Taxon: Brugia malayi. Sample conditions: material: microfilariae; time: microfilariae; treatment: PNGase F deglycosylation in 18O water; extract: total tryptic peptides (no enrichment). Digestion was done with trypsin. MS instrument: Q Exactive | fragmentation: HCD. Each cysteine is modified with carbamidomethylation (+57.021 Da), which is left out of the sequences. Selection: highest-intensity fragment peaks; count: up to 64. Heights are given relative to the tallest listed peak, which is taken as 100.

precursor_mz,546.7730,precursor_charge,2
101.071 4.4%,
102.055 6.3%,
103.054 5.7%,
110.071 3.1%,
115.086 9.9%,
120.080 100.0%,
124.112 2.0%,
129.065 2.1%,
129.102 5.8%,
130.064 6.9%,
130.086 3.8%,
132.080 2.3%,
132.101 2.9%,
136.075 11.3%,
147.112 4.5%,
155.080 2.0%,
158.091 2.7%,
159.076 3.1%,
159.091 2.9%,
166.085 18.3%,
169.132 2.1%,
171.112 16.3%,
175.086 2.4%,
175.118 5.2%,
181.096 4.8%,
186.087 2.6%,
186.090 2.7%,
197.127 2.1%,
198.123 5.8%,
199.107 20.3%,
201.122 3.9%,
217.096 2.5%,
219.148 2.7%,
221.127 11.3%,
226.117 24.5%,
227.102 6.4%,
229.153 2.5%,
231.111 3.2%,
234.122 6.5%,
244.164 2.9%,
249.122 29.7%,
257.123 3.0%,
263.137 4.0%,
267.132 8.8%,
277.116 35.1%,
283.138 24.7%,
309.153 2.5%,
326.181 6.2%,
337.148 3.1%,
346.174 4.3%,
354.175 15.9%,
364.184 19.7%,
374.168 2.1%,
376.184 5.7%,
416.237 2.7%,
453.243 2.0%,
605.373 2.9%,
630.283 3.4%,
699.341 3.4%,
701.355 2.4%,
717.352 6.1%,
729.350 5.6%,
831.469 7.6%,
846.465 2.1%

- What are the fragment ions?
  {"imm. Q": 101.07, "imm. E": 102.06, "imm. F": 120.08, "internal-GA": 129.07, "internal-QG-CO": 158.09, "y1": 166.09, "internal-VP-CO": 169.13, "internal-PT-CO": 171.11, "internal-PT-H2O": 181.10, "internal-QG": 186.09, "internal-VP": 197.13, "internal-PQ-CO": 198.12, "internal-PT": 199.11, "internal-PQ": 226.12, "a2": 249.12, "internal-QGA": 257.12, "y2": 267.13, "b2": 277.12, "internal-PQG": 283.14, "y3-H2O": 346.17, "internal-PQGA": 354.18, "y3": 364.18, "b3": 376.18, "y7-H2O": 699.34, "a7": 701.36, "y7": 717.35, "b7": 729.35}

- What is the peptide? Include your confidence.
  FEVPQGAPTF - almost certain

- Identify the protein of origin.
  BMA-DIM-1 (bma-dim-1, A0A0K0J5A2), residues 201 to 210.

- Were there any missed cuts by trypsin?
  Missed cleavages: none.

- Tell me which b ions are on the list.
  b2, b3 and b7.